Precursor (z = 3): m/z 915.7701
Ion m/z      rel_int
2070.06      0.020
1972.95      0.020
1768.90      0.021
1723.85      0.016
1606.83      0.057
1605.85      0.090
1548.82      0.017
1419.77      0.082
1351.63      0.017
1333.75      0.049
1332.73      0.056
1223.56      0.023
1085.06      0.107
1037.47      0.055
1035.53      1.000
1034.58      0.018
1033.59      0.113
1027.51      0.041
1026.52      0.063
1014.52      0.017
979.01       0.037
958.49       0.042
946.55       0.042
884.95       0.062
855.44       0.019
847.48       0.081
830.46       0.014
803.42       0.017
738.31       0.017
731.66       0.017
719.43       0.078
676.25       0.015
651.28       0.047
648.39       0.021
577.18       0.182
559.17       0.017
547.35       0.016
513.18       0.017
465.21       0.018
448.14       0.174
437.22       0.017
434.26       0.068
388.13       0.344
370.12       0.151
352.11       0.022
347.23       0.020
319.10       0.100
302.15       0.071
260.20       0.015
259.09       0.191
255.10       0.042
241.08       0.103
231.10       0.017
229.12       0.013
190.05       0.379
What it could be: {"[Acetyl]-M[Oxidation]EEEVPGFYGESGK[GG]SVQATLSSLK": "99%"}
Modified residues: acetylation on the N-terminus, oxidation on M1 and a diglycine remnant of ubiquitin on K14
Theoretical neutral mass: 2744.2851 Da
Explained intensity: 90%
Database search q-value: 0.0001
Taxon: Mus musculus
Precursor neutral mass: 2744.288 Da
Labelled peaks:
  190.05 b1
  229.12 EV internal
  231.10 EE-CO internal
  241.08 EE-H2O internal
  255.10 b2-CH4SO
  259.09 EE internal
  260.20 y2
  302.15 PGF internal
  319.10 b2
  347.23 y3
  370.12 EEE-H2O internal
  388.13 EEE internal
  434.26 y4
  448.14 b3
  465.21 PGFY internal
  513.18 b4-CH4SO
  547.35 y5
  559.17 b4-H2O
  577.18 b4
  648.39 y6
  651.28 PGFYGE internal
  676.25 b5
  719.43 y7
  803.42 y15 2+
  830.46 y8-NH3
  847.48 y8
  884.95 y16 2+
  946.55 y9
  958.49 y17 2+
  1026.52 y19-H2O 2+
  1033.59 y10
  1035.53 y19 2+
  1085.06 y20 2+
  1332.73 y12
  1419.77 y13
  1548.82 y14
  1605.85 y15
  1768.90 y16
  2070.06 y19

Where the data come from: The sample was taken from Mus musculus. The sample: material: macrophages; treatment: vehicle (PBS); extract: K-ε-GG ubiquitin remnant peptide enrichment. Peptides were produced with trypsin as the protease. Fragmentation: HCD; instrument: Q Exactive.